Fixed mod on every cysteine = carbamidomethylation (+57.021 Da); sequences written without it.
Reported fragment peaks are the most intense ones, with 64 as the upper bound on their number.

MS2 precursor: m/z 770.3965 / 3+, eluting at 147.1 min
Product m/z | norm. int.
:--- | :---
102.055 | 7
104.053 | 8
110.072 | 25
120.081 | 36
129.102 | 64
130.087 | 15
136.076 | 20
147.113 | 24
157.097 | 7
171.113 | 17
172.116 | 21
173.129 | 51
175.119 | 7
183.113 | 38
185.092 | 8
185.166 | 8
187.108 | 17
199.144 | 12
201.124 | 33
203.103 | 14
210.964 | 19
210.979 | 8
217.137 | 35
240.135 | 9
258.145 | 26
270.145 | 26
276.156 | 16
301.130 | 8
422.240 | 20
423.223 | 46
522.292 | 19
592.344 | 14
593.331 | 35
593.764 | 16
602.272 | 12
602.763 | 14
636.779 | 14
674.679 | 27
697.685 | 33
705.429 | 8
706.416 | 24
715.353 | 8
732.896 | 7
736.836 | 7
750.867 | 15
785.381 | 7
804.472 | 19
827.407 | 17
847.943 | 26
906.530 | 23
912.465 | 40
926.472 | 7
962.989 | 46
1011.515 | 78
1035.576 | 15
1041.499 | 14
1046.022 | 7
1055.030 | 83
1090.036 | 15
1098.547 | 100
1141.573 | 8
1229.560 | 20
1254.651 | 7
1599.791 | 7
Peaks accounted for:
y1 +K: 147.113
y2 +Q[Deamidated]: 276.156
y3 +F: 423.223
y4 +V: 522.292
y5 +A: 593.331
y6 +I: 706.416
y8 +SL: 906.530
y9 +E: 1035.576
y12^2+ +RCI: 732.896
y14^2+ +TE: 847.943
y15^2+ +E: 912.465
y16^2+ +T: 962.989
y17^2+ +P: 1011.515
y17^3+: 674.679
y18^2+ +S: 1055.030
y19^2+ +S: 1098.547
b2 +IS: 201.124
y1-18: 129.102
y1-17: 130.087
y2-18: 258.145
y18-18^2+: 1046.022
y19-17^2+: 1090.036
b2-18: 183.113
b3-18: 270.145
b13-18^2+: 736.836
a2: 173.129
int. SP-28: 157.097
int. AV: 171.113
int. SP: 185.092
imm(E): 102.055
imm(F): 120.081
ID: ISSPTETERCIESLIAVFQ[Deamidated]K 99%
Elemental formula: C100H165N25O35S
Backbone bonds with an ion: 15 of 19
From protein: Protein S100-A11 (S100A11, P31949)
Location: 4-23
Organism: Homo sapiens
Precursor neutral mass: 2308.168 Da

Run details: Sample origin: Homo sapiens. Saliva lysed in guanidine/TCEP/chloroacetamide, heated, sonicated, digested with LysC and trypsin, C18 Sep-Pak desalted; 2 h nano-LC on 50 cm C18 column, Q Exactive HF, positive mode, top12 DDA HCD. Sample details: material: stimulated saliva; extract: LysC and trypsin digest; method: nano-LC C18 reversed phase, Q Exactive HF, top12 DDA HCD. Digestion protease: trypsin. Peptides were fragmented with HCD.